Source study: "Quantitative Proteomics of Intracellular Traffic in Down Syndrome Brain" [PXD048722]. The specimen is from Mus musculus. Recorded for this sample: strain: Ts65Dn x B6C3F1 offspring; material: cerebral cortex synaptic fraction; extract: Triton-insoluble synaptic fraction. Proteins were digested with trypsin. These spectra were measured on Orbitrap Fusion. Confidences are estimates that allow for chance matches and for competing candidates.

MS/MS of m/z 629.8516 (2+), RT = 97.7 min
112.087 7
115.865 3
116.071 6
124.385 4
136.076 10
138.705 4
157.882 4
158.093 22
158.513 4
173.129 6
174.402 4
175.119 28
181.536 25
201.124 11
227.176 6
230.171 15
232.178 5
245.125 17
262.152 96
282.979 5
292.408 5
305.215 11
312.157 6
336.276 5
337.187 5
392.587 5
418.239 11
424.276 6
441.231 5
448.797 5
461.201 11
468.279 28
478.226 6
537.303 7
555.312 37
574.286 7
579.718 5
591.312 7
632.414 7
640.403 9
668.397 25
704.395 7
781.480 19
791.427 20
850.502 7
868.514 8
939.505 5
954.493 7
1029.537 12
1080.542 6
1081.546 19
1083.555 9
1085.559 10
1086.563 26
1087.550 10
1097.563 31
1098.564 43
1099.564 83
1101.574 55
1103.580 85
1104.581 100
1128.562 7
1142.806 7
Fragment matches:
175.119	y1
262.152	y2
478.226	y4
591.312	y5
704.395	y6
791.427	y7
468.279	b1
555.312	b2
668.397	b3
781.480	b4
868.514	b5
158.093	y1-17
245.125	y2-17
461.201	y4-17
574.286	y5-17
537.303	b2-18
850.502	b5-18
640.403	a3
112.087	imm R-17
136.076	imm Y
305.215	intact tag
Shortlist:
* [TMTpro]-YSILSESR, 99%
Chemical formula: C49[13C]7H92N12[15N]2O18
Calculated mass: 1257.6890 Da
Mass error: -0.2 ppm
Bond coverage: 7 of 7
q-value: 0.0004
From protein: Ankyrin-1 (Ank1, Q02357)
Protein positions: 1382-1389